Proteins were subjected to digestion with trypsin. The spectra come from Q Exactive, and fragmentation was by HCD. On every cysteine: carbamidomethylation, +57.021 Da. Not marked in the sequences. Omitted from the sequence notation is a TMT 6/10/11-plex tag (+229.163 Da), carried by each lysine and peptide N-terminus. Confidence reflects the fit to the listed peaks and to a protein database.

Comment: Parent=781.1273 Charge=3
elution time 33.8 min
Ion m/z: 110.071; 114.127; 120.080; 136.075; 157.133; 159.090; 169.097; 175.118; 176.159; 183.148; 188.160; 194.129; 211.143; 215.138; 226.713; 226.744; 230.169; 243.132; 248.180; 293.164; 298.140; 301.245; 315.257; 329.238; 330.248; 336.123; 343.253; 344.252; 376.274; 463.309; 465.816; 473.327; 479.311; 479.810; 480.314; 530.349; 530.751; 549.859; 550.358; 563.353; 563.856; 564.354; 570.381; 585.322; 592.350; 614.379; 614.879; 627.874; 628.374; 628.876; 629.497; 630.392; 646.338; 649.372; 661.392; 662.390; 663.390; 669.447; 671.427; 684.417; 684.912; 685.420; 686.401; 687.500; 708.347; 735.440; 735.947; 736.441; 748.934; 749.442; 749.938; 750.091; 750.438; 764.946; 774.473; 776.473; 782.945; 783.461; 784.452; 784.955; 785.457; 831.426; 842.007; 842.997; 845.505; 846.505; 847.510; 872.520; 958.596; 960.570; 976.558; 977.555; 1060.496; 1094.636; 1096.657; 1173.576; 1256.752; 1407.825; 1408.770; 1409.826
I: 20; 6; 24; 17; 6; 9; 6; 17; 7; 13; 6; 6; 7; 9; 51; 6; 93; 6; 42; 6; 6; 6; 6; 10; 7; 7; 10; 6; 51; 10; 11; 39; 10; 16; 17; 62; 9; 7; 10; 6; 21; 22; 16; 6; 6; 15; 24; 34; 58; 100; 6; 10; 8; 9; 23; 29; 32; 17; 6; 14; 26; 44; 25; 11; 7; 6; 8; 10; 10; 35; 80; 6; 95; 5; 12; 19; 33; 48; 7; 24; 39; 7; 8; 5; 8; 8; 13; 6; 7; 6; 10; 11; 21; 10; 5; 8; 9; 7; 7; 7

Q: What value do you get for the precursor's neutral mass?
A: Using (m/z − 1.00728) × 3, the mass is 2340.360 Da.

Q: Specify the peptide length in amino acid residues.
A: Length: 16 residues.

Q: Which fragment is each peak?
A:
- 376.274: y1
- 473.327: y2
- 530.349: y3
- 661.392: y4
- 774.473: y5
- 845.505: y6
- 329.238: b1
- 479.311: b5(2+)
- 563.353: b7(2+)
- 627.874: b8(2+)
- 684.417: b9(2+)
- 748.934: b10(2+)
- 784.452: b11(2+)
- 301.245: a1
- 230.169: intact tag
- 846.505: y6+i

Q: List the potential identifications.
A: VKPSSPAELEALMGPK [secure, 99%]

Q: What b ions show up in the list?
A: b1, b5, b7, b8, b9, b10 and b11.